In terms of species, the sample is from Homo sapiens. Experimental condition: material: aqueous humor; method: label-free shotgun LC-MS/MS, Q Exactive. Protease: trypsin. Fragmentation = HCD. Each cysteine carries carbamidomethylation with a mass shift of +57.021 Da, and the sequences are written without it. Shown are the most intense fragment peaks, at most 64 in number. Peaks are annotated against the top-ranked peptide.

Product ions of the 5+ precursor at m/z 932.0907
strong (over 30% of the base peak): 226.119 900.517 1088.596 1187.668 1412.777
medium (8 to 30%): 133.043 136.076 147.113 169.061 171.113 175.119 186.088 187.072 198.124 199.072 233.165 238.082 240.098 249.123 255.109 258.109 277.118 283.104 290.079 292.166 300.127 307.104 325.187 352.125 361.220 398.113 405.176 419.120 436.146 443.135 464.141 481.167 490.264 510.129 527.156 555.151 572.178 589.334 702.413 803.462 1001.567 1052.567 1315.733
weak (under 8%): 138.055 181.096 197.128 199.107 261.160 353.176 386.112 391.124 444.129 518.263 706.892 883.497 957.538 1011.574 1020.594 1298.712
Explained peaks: 175.12 -> y1 +R | 361.22 -> y3 +VS | 490.26 -> y4 +E | 589.33 -> y5 +V | 702.41 -> y6 +L | 803.46 -> y7 +T | 900.52 -> y8 +P | 1001.57 -> y9 +T | 1088.60 -> y10 +S | 1187.67 -> y11 +V | 1315.73 -> y12 +Q | 1412.78 -> y13 +P | 706.89 -> y13++ | 883.50 -> y8-NH3 | 325.19 -> internal VPQ | 405.18 -> internal FEQ | 518.26 -> internal LFEQ | 133.04 -> imm(C(cam)) | 136.08 -> imm(Y)
Possible identities:
#1 [Carbamyl]-QNCELFEQLGEYKFQNALLVRYTKKVPQVSTPTLVEVSR via the M+1 peak (leaning, 65%)
#2 [Carbamyl]-QN[Deamidated]CELFEQLGEYKFQNALLVRYTKKVPQVSTPTLVEVSR (doubtful, 5%)
#3 [Carbamyl]-QNCELFEQLGEYKFQN[Deamidated]ALLVRYTKKVPQVSTPTLVEVSR (doubtful, 5%)
Precursor neutral mass: 4655.417 Da (M+1 peak)